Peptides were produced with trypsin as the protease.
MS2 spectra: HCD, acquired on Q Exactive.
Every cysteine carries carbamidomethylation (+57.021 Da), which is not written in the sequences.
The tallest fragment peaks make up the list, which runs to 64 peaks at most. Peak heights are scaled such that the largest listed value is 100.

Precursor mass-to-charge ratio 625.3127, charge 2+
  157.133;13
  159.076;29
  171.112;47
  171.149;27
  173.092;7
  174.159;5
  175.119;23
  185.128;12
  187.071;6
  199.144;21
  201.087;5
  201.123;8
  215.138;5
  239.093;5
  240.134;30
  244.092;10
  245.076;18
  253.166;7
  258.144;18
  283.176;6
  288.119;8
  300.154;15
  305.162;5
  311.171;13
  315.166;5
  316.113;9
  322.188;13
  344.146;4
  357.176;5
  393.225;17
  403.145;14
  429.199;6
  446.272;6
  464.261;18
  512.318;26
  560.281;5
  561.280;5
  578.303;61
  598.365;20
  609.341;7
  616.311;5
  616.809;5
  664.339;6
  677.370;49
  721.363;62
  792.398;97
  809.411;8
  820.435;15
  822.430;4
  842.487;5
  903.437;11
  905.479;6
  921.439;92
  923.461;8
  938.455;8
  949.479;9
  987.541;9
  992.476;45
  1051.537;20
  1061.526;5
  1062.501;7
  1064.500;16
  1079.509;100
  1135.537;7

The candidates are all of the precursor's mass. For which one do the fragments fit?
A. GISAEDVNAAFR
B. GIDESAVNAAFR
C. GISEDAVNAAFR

Option A, GISAEDVNAAFR.

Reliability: 0.99
Ions assigned:
159.076  internal-SA
171.112  b2
173.092  internal-AE-CO
175.119  y1
201.087  internal-AE
201.123  internal-IS
240.134  b3-H2O
245.076  internal-ED
258.144  b3
288.119  internal-SAE
305.162  y2-NH3
311.171  b4-H2O
316.113  internal-AED
322.188  y2
344.146  internal-EDV
393.225  y3
403.145  internal-SAED
464.261  y4
561.280  y5-NH3
578.303  y5
616.311  p-H2O²⁺
616.809  p-H2O²⁺ 13C
677.370  y6
792.398  y7
903.437  y8-H2O
921.439  y8
992.476  y9
1079.509  y10